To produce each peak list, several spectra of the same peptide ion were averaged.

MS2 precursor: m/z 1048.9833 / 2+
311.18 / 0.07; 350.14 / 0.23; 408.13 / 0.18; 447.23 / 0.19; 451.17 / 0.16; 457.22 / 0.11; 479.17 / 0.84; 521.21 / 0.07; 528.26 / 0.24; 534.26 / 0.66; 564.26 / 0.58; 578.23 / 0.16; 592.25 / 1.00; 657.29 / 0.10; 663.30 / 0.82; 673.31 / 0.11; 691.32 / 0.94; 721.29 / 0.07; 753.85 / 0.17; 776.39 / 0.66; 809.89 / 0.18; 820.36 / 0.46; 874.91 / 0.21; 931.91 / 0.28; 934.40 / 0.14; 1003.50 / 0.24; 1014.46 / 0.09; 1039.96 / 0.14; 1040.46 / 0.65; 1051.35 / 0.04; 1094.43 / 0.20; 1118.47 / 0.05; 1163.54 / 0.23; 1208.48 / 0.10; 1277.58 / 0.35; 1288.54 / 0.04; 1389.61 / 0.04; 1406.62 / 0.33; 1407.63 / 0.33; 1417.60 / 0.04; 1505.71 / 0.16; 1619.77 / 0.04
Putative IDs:
* AYDELVENC[+57.0215]NILESHYK	0.99
Modified residues: carbamidomethylation on C9
Molecular formula: C91H137N23O32S
Monoisotopic mass: 2095.9521 Da
Backbone bonds with an ion: 13 of 16
From protein: Pyruvate, phosphate dikinase 1, chloroplastic (PPDK1, P11155)
Residues: 375-391
Order taken from the database: A1-Y2, H15-K17
Annotation: b5 = 592.25 | b6 = 691.32 | b4 = 479.17 | y5 = 663.30 | y6 = 776.39 | y4 = 534.26 | p-NH3++ = 1040.46 | a5 = 564.26 | b7 = 820.36 | y10 = 1277.58 | y11 13C = 1407.63 | y11 = 1406.62 | y15++ = 931.91 | y8 = 1003.50 | y9 = 1163.54 | b3 = 350.14 | b9 = 1094.43 | y3 = 447.23 | y13++ = 809.89 | int YDE = 408.13 | y12 = 1505.71 | p-H2O++ = 1039.96 | b8 = 934.40 | b6-H2O = 673.31 | int DELV = 457.22 | b10 = 1208.48 | y11-NH3 = 1389.61 | b12-NH3 = 1417.60

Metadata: The sample under study is from Zea mays. For these spectra the fragmentation method was CID.